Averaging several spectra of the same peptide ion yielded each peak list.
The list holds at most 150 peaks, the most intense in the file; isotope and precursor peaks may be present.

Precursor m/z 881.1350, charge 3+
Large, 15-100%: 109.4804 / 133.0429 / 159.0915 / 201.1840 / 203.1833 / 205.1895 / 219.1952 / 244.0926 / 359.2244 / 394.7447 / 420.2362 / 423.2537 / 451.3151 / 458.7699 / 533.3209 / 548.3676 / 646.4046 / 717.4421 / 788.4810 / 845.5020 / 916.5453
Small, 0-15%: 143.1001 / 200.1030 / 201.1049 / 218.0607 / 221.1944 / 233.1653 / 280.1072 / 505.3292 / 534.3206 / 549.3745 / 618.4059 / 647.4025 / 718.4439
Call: [iTRAQ8plex]-DLIAAGAAGC[Carbamidomethyl]FLEDQAWPK[iTRAQ8plex] (confidence 0.99)
Mods: an iTRAQ 8-plex tag on the N-terminus, carbamidomethylation on C10 and an iTRAQ 8-plex tag on K19
Theoretical neutral mass: 2640.3831 Da
Share of listed intensity explained: 68%
Backbone bonds with an ion: 9 of 18
From protein: Carboxyvinyl-carboxyphosphonate phosphorylmutase, chloroplastic (At1g77060, O49290)
Protein positions: 138-156
Peak identities:
mz,ion
133.0429,immonium C(cam)
159.0915,immonium W
200.1030,QA internal
218.0607,GC[Carbamidomethyl] internal
244.0926,DQ internal
420.2362,b1
451.3151,y1
505.3292,a2
533.3209,b2
534.3206,b2 isotope
548.3676,y2
549.3745,y2 isotope
618.4059,a3
646.4046,b3
647.4025,b3 isotope
717.4421,b4
718.4439,b4 isotope
788.4810,b5
845.5020,b6
916.5453,b7

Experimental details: Taxon: Arabidopsis thaliana. The fragments were produced by HCD.